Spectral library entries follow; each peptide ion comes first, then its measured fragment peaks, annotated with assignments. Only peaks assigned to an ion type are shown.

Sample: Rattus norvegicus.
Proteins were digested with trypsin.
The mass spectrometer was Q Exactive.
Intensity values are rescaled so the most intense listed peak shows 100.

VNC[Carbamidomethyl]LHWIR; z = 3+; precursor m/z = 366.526
175.118 Th, 83 (y1)
288.203 Th, 42 (y2)
306.173 Th, 25 (y4++)
474.279 Th, 100 (y3)
611.339 Th, 100 (y4)
724.420 Th, 44 (y5)
ID confidence: firm

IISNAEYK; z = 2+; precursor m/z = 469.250
129.103 Th, 56 (y1-H2O)
130.087 Th, 16 (y1-NH3)
136.075 Th, 34 (Imm-Y)
147.113 Th, 29 (y1)
173.128 Th, 11 (int. IS-CO)
199.180 Th, 90 (a2)
201.087 Th, 6 (int. AE)
201.123 Th, 9 (int. IS)
202.081 Th, 18 (int. SN)
227.174 Th, 12 (b2)
273.120 Th, 26 (int. SNA)
310.176 Th, 55 (y2)
402.161 Th, 26 (int. SNAE)
421.206 Th, 12 (y3-H2O)
439.214 Th, 9 (y3)
510.259 Th, 13 (y4)
624.292 Th, 9 (y5)
711.323 Th, 100 (y6)
824.406 Th, 27 (y7)
ID confidence: good

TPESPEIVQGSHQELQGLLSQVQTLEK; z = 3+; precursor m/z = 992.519
129.103 Th, 12 (y1-H2O)
147.113 Th, 13 (y1)
171.112 Th, 58 (a2)
199.108 Th, 100 (b2)
201.125 Th, 9 (int. LS)
227.104 Th, 76 (int. PE)
276.155 Th, 15 (y2)
296.125 Th, 14 (int. PES-H2O)
314.136 Th, 42 (int. PES)
328.152 Th, 63 (b3)
340.188 Th, 13 (int. PEI)
389.244 Th, 11 (y3)
397.166 Th, 14 (b4-H2O)
415.184 Th, 60 (b4)
490.285 Th, 20 (y4)
512.232 Th, 11 (b5)
618.341 Th, 16 (y5)
717.428 Th, 14 (y6)
915.460 Th, 11 (y8-NH3)
932.513 Th, 53 (y8)
1045.597 Th, 33 (y9)
1215.703 Th, 37 (y11)
ID confidence: firm